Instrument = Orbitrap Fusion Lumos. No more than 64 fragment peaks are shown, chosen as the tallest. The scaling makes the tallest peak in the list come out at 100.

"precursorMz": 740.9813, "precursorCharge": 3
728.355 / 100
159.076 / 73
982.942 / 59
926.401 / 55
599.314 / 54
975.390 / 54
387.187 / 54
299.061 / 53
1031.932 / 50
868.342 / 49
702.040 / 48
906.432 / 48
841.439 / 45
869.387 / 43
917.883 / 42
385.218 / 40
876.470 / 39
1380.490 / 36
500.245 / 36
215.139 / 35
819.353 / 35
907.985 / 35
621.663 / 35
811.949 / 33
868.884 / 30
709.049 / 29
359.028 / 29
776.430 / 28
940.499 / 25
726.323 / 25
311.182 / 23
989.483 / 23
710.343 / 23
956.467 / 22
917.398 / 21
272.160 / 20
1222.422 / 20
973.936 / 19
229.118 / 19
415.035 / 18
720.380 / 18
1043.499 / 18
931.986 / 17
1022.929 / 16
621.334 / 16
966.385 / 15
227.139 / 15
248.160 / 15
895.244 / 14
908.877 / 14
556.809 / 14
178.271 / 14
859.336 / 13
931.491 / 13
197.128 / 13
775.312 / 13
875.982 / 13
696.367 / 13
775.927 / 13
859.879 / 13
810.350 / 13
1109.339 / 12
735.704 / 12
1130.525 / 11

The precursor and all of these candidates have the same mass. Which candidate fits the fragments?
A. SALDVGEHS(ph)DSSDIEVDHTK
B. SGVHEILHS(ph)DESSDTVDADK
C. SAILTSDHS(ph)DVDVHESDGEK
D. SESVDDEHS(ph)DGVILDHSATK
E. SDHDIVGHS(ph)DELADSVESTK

Best fit: A
b and y ions matched: 18 for A, 0 for B, 5 for C, 1 for D and 1 for E.

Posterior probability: 95%
Could also be: SALDVGEHSDS(ph)SDIEVDHTK 5%
Fragment matches (first sequence):
248.160 y(2)+
385.218 y(3)+
500.245 y(4)+
599.314 y(5)+
728.355 y(6)+
841.439 y(7)+
956.467 y(8)+
1043.499 y(9)+
1130.525 y(10)+
775.312 y(13)++
868.342 y(15)++
917.883 y(16)++
975.390 y(17)++
1031.932 y(18)++
159.076 b(2)+
272.160 b(3)+
387.187 b(4)+
1380.490 b(13)+
710.343 y(6)-H2O+
726.323 y(13)-H3PO4++
819.353 y(15)-H3PO4++
859.336 y(15)-H2O++
868.884 y(16)-H3PO4++
908.877 y(16)-H2O++
926.401 y(17)-H3PO4++
966.385 y(17)-H2O++
982.942 y(18)-H3PO4++
1022.929 y(18)-H2O++
229.118 internal LD
869.387 y(16)-H3PO4++ 13C